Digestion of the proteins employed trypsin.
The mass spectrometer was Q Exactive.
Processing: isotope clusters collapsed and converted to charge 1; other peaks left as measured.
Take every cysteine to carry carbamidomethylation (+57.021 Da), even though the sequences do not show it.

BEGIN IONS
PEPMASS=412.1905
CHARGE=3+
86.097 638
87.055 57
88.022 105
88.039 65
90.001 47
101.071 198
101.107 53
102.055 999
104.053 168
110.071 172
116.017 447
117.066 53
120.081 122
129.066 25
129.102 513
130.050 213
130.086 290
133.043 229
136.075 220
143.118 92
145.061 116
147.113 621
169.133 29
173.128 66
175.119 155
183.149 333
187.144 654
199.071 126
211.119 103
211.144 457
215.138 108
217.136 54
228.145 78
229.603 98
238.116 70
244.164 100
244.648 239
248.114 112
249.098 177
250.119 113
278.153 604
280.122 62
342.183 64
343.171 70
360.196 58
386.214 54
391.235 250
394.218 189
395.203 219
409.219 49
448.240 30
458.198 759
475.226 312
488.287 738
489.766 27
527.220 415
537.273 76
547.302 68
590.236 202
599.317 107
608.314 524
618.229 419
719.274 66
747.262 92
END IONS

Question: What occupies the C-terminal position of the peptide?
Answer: Lysine, written K.

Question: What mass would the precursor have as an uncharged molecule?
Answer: The calculation (m/z − 1.00728) × 3 returns 1233.550 Da.

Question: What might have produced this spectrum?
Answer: ARDDCEPLMK
Match confidence: very strong, 99%

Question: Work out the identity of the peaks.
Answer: 86.097 -> immonium L/I; 88.039 -> immonium D; 101.107 -> immonium K; 102.055 -> immonium E; 104.053 -> immonium M; 129.102 -> y1-H2O; 130.086 -> y1-NH3; 133.043 -> immonium C(cam); 147.113 -> y1; 211.119 -> b2-NH3; 228.145 -> b2; 229.603 -> b4++; 244.648 -> y4++; 278.153 -> y2; 342.183 -> internal PLM; 343.171 -> b3; 391.235 -> y3; 458.198 -> b4; 488.287 -> y4; 590.236 -> a5; 599.317 -> y5-H2O; 618.229 -> b5

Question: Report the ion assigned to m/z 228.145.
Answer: The signal at m/z 228.145 is annotated b2: the first 2 residues (AR), charge 1+.

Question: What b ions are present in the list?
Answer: b2, b3, b4 and b5.

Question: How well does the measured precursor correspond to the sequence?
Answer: The error is +1.2 ppm, given a calculated m/z of 412.1900.